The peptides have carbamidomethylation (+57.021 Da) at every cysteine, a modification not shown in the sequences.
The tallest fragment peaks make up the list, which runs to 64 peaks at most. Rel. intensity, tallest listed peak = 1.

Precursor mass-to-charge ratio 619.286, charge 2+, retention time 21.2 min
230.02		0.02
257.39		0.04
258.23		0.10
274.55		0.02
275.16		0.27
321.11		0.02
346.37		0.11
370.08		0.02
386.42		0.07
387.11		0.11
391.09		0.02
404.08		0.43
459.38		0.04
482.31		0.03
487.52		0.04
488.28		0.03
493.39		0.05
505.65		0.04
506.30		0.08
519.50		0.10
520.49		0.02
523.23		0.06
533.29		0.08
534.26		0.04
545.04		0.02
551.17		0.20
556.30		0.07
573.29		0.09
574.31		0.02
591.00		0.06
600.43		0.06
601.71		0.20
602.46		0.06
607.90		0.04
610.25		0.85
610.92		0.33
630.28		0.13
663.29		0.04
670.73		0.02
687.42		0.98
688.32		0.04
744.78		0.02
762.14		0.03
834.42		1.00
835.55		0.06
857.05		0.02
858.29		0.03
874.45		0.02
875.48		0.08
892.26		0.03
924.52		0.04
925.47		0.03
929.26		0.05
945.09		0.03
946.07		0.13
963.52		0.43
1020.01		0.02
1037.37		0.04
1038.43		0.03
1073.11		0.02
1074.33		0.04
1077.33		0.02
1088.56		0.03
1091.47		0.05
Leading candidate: CNEFGGNIAGAK
How sure: 99%
Modified residues: only the fixed ones; Molecular formula: C51H80N16O18S; Calculated monoisotopic mass: 1236.5557 Da; Share of listed intensity explained: 71%; Cleavages seen: 8 of 11; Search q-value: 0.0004; Protein: Fructose-bisphosphate aldolase (fba, A0A136WE92); Measured neutral mass: 1236.557 Da; Peptide ends: one end was not made by the enzyme
Explained peaks: 258.23 (y3-NH3 or b2-NH3); 275.16 (y3 or b2); 346.37 (y4); 387.11 (b3-NH3); 404.08 (b3); 459.38 (y5); 523.23 (a4); 533.29 (b4-H2O); 551.17 (b4); 556.30 (y6-NH3); 573.29 (y6); 574.31 (y6 13C); 610.25 (precursor-H2O++); 630.28 (y7); 687.42 (y8); 688.32 (y8 13C); 834.42 (y9); 835.55 (y9 13C); 892.26 (b8); 963.52 (y10); 1074.33 (b11-NH3); 1091.47 (b11)

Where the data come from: The study covers Acetobacterium wieringae and Anaerotignum neopropionicum DSM 3847. The study asks how a synthetic co-culture of the carboxydotrophic acetogen Acetobacterium wieringae strain JM and the propionigenic Anaerotignum neopropionicum converts carbon monoxide into propionate. Co-cultures grown on CO with acetate were sampled for proteomics at the acetogenic phase (day 4) and at later propionigenic phases (days 11 and 15); gel lanes were cut into slices and measured separately. Sample details: strain: Acetobacterium wieringae strain JM + Anaerotignum neopropionicum DSM 3847; material: cell pellet; treatment: carbon monoxide with 20 mM acetate; medium: basal medium with 1 mM formate, 0.1 g/L yeast extract, 20 mM acetate, CO/N2/CO2 (50:30:20) headspace; time: day 15; extract: SDS lysate, in-gel trypsin digest; fraction: gel slice 3. Digestion enzyme: trypsin. Fragmentation was carried out by CID, with LTQ Orbitrap as the instrument. Fragments were measured at unit resolution, so match them within 0.5 m/z.